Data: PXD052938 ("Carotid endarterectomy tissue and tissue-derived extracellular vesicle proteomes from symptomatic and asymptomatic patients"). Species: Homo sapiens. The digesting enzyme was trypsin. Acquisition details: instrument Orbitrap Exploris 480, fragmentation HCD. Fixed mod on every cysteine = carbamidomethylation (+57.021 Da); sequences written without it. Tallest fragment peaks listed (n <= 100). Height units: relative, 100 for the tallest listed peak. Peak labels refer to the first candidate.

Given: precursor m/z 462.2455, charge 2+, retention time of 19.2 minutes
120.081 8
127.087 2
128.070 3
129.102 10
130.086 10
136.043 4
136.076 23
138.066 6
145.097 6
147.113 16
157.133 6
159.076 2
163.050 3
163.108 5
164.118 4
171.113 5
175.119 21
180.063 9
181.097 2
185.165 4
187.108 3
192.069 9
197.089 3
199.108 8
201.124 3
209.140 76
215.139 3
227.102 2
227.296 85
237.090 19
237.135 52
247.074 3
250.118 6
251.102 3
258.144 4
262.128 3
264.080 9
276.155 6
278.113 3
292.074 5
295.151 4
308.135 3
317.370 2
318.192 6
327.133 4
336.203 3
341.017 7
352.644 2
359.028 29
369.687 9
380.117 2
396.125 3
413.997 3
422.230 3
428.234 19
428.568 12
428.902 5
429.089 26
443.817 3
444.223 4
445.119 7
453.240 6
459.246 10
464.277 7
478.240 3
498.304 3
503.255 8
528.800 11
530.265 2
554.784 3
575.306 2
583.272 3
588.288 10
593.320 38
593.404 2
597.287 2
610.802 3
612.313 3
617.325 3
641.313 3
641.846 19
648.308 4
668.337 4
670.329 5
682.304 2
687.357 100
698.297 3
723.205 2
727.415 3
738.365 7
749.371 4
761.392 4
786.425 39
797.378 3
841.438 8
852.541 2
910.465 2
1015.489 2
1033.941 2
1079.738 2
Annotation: 175.119 (y1 +R); 459.246 (y3 +FH); 588.288 (y4 +E); 687.357 (y5 +V); 786.425 (y6 +V); 237.135 (b2 +HV); 336.203 (b3 +V); 612.313 (b5 +EF); 749.371 (b6 +H); 295.151 (y2-NH3); 670.329 (y5-NH3); 318.192 (b3-H2O); 209.140 (a2); 453.240 (precursor-H2O²⁺); 120.081 (imm. F)
Match: HVVEFHR, probability 0.99
Modified residues: none; Formula: C42H62N14O10; Mass error: -1.0 ppm; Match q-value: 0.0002; Species: Homo sapiens